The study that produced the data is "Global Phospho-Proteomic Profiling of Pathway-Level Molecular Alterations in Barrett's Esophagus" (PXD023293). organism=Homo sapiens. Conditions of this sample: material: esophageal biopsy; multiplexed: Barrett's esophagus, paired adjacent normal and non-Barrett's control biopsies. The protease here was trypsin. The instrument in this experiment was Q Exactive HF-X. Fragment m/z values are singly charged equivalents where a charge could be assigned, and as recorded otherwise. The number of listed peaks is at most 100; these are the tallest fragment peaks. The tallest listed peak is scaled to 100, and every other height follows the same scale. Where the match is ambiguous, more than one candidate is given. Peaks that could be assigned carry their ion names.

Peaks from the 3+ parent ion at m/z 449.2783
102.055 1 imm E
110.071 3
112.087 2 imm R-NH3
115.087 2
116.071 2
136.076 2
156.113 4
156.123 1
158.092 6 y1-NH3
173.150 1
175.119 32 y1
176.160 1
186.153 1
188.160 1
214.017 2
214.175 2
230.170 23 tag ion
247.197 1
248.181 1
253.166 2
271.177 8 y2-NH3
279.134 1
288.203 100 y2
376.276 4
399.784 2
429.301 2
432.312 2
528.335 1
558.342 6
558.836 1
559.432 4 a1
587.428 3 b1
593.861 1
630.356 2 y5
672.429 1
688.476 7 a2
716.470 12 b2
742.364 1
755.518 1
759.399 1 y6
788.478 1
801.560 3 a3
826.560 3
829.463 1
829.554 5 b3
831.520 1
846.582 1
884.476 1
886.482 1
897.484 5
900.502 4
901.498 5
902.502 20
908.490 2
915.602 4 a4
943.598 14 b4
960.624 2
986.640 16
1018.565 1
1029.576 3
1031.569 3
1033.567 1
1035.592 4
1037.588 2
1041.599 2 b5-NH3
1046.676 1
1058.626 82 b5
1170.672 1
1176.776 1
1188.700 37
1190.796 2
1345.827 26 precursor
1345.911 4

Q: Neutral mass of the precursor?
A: Multiplying (m/z − 1.00728) by 3 gives a neutral mass of 1344.813 Da.

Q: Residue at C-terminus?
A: R = arginine.

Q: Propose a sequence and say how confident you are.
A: {"[TMT6plex]-K[TMT6plex]ELNDIR": "98%"}

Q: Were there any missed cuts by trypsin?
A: Number missed: 1, directly after K1.